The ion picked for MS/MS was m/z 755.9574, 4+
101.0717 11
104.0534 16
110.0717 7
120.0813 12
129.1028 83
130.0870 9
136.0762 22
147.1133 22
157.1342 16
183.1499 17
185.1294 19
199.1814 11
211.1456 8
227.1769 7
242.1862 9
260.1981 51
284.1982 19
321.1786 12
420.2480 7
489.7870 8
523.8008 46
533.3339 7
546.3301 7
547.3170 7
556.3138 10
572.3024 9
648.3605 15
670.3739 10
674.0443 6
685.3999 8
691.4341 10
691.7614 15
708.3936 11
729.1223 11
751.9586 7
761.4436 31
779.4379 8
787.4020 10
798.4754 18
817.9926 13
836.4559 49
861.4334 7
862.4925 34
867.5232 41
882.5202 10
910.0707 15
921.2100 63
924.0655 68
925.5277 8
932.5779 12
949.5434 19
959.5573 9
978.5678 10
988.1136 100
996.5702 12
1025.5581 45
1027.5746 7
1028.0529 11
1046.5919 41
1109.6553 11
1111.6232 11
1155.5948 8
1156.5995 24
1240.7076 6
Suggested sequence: LGLVVDRLLERQEIVIKPLGAYLGDLK
Estimated probability: 0.90
Modified residues: none; Chemical formula: C139H238N36O38; Calculated monoisotopic mass: 3019.7798 Da; Explained intensity: 62%; Measured neutral mass: 3019.800 Da
Ion assignments:
101.0717 imm Q
129.1028 y1-H2O
130.0870 y1-NH3
136.0762 imm Y
147.1133 y1
183.1499 PL-CO internal
211.1456 PL internal
242.1862 y2-H2O
260.1981 y2
284.1982 b3
523.8008 y10++
546.3301 b10-NH3++
691.4341 b18+++
708.3936 y6
729.1223 b19+++
761.4436 b13++
779.4379 y7
817.9926 b14++
836.4559 y8
867.5232 b15++
921.2100 b25+++
924.0655 b16++
949.5434 y9
988.1136 b17++
1046.5919 y10
Another precursor seems to contribute: ILKESNLPTLMYTLDIVSSK (3+, m/z 755.76): b2 227.1769, y3 321.1786, y4 420.2480, y5 533.3339, y6 648.3605, b7 798.4754, y8 862.4925, y9 1025.5581, y10 1156.5995, b11 1240.7076

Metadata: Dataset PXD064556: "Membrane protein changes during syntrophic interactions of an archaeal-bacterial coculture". The study's record names Nitratidesulfovibrio vulgaris str. Hildenborough and Methanococcus maripaludis S2. Sample details: material: whole cells; medium: CCMA medium, anaerobic, 37 °C; time: stationary phase. Peptides were generated by digestion with trypsin. The instrument in this experiment was Orbitrap Exploris 480; ions were fragmented by HCD.